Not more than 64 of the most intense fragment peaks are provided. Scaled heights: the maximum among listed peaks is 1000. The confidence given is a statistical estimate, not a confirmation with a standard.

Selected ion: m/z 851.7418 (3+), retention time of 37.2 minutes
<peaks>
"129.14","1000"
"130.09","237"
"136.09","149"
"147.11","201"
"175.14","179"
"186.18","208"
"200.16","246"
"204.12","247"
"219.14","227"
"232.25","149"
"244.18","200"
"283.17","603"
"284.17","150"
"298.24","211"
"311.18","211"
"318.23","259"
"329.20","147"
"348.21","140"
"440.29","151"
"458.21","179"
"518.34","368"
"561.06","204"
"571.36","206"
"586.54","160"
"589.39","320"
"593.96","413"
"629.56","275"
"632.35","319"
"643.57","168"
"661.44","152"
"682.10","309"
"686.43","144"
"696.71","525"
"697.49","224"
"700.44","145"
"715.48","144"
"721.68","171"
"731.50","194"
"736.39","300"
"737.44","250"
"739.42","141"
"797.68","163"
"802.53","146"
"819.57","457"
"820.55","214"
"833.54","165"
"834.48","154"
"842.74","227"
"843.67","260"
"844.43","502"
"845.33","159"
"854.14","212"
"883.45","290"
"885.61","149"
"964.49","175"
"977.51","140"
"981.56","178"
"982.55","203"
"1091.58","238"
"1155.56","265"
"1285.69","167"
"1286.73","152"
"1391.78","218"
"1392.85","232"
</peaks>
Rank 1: AKEEIEGKDADVINSAM[+15.9949]FAAENGK (confidence 99%)
Mods: oxidation on M17 | Molecular formula: C107H173N29O41S | Precursor error: -1.1 ppm | Explained intensity: 40% | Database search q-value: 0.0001 | Source protein: Uncharacterized protein (A0A913X7A5) | Location: 35-58 | Species: Exaiptasia diaphana | Order not shown by the fragments: A1-K2, G7-K8, D9-D11, N14-A16, A20-E21
Peak annotations:
<peaks>
"129.14","1000" [y1-H2O+]
"130.09","237" [n/a]
"136.09","149" [n/a]
"147.11","201" [y1+]
"175.14","179" [n/a]
"186.18","208" [y2-H2O+]
"200.16","246" [b2+]
"204.12","247" [y2+]
"219.14","227" [n/a]
"232.25","149" [n/a]
"244.18","200" [n/a]
"283.17","603" [n/a]
"284.17","150" [n/a]
"298.24","211" [n/a]
"311.18","211" [b3-H2O+]
"318.23","259" [y3+]
"329.20","147" [b3+]
"348.21","140" [n/a]
"440.29","151" [b4-H2O+]
"458.21","179" [b4+]
"518.34","368" [y5+]
"561.06","204" [n/a]
"571.36","206" [b5+]
"586.54","160" [n/a]
"589.39","320" [y6+]
"593.96","413" [b11++]
"629.56","275" [n/a]
"632.35","319" [n/a]
"643.57","168" [b12++]
"661.44","152" [n/a]
"682.10","309" [n/a]
"686.43","144" [n/a]
"696.71","525" [n/a]
"697.49","224" [n/a]
"700.44","145" [b6+]
"715.48","144" [n/a]
"721.68","171" [n/a]
"731.50","194" [n/a]
"736.39","300" [y7+]
"737.44","250" [n/a]
"739.42","141" [b7-H2O+]
"797.68","163" [n/a]
"802.53","146" [n/a]
"819.57","457" [n/a]
"820.55","214" [n/a]
"833.54","165" [n/a]
"834.48","154" [n/a]
"842.74","227" [n/a]
"843.67","260" [n/a]
"844.43","502" [n/a]
"845.33","159" [n/a]
"854.14","212" [n/a]
"883.45","290" [y8+]
"885.61","149" [b8+]
"964.49","175" [n/a]
"977.51","140" [n/a]
"981.56","178" [n/a]
"982.55","203" [b9-H2O+]
"1091.58","238" [n/a]
"1155.56","265" [y11+]
"1285.69","167" [b12+]
"1286.73","152" [b12+ M+1]
"1391.78","218" [n/a]
"1392.85","232" [n/a]
</peaks>

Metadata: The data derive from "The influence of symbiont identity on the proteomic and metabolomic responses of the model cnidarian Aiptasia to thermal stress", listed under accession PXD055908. Origin (species): Exaiptasia diaphana. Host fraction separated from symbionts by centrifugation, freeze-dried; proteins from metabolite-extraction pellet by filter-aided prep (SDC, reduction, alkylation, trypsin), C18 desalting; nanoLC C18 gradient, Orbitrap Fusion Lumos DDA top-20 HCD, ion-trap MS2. Cleaved with trypsin. Fragment spectra were generated by HCD and measured on Orbitrap Fusion Lumos. The fragment scans are low resolution (about ±0.5 m/z).